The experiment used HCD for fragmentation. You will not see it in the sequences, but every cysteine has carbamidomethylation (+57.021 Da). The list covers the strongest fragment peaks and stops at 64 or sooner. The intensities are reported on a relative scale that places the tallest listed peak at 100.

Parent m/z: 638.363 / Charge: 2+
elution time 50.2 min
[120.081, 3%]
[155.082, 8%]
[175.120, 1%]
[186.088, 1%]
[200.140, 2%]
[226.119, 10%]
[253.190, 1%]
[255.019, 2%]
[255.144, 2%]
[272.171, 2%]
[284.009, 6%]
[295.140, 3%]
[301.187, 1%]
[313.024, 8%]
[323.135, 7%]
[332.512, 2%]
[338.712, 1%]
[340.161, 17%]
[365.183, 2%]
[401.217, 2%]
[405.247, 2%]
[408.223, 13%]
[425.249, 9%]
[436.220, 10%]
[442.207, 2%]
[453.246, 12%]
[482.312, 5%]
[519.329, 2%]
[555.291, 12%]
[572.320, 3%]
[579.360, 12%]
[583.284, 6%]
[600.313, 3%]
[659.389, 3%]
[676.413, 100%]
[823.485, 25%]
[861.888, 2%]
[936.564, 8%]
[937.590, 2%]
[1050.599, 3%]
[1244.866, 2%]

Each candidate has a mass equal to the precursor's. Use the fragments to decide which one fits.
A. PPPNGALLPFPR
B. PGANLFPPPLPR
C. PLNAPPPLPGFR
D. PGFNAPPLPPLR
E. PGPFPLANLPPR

It's B: PGANLFPPPLPR.

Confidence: 0.99
Ions assigned: imm. F at 120.081, b2 at 155.082, y1 at 175.120, int(AN) at 186.088, b3 at 226.119, y2-NH3 at 255.144, y2 at 272.171, b4-NH3 at 323.135, y6²⁺ at 338.712, b4 at 340.161, int(PPPL) at 405.247, a5 at 425.249, b5-NH3 at 436.220, b5 at 453.246, y4 at 482.312, a6 at 572.320, y5 at 579.360, b6-NH3 at 583.284, b6 at 600.313, y6-NH3 at 659.389, y6 at 676.413, y7 at 823.485, y8 at 936.564, y9 at 1050.599